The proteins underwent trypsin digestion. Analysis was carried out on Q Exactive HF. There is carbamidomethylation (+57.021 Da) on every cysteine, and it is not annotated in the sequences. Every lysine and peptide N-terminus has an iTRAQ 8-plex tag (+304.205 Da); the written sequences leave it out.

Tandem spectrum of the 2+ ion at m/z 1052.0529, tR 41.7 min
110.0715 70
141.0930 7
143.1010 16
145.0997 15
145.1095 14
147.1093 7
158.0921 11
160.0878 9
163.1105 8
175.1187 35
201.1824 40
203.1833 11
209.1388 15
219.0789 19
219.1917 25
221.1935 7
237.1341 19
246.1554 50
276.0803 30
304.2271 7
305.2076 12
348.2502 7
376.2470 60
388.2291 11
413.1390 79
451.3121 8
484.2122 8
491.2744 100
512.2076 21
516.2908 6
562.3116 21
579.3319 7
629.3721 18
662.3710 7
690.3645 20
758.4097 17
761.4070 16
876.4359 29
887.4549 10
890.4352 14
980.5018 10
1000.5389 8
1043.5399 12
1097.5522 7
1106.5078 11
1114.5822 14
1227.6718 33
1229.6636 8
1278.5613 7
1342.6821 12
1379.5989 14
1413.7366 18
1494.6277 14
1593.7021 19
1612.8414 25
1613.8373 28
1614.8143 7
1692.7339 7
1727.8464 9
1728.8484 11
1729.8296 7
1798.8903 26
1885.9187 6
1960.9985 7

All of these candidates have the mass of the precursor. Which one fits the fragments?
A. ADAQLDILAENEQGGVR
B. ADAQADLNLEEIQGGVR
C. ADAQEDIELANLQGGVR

B

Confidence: confident, 99%
Explained peaks: [(158.0921, "y1-NH3"), (175.1187, "y1"), (348.2502, "a1"), (376.2470, "b1"), (388.2291, "y4"), (491.2744, "b2"), (516.2908, "y5"), (562.3116, "b3"), (629.3721, "y6"), (662.3710, "a4"), (690.3645, "b4"), (758.4097, "y7"), (761.4070, "b5"), (876.4359, "b6"), (887.4549, "y8"), (1000.5389, "y9"), (1043.5399, "p-NH3++"), (1097.5522, "y10-NH3"), (1114.5822, "y10"), (1227.6718, "y11"), (1342.6821, "y12"), (1413.7366, "y13"), (1612.8414, "y15"), (1613.8373, "y15 13C"), (1727.8464, "y16"), (1728.8484, "y16 13C")]